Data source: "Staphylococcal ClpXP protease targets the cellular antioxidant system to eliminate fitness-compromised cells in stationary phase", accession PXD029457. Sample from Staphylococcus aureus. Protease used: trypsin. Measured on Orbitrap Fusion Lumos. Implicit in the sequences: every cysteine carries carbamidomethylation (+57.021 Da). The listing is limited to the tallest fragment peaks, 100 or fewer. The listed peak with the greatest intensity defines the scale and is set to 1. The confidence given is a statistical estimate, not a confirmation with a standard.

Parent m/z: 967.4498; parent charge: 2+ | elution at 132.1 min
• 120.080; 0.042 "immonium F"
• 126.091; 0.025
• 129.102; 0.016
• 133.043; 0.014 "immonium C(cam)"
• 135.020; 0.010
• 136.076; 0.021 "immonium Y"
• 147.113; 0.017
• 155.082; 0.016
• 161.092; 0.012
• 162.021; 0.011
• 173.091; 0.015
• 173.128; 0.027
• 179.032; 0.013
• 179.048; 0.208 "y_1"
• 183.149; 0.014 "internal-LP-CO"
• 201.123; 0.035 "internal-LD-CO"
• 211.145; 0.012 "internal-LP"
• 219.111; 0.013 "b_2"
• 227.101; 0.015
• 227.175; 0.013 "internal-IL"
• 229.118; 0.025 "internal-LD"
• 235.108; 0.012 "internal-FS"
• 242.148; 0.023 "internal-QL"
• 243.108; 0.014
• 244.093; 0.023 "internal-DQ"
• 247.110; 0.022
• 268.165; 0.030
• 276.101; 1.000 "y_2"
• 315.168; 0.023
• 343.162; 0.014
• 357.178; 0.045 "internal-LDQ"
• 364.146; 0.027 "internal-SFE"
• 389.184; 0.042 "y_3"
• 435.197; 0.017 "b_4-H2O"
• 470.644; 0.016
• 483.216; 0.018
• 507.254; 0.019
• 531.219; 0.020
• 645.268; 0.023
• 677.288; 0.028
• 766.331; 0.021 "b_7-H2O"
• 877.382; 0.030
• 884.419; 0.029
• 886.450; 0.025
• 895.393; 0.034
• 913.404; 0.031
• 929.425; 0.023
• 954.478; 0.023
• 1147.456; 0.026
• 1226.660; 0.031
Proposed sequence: AFSFETTEYILDQLPC
Match confidence: 80%
Lower-ranked matches: something else [20%]
Neutral mass: 1932.885 Da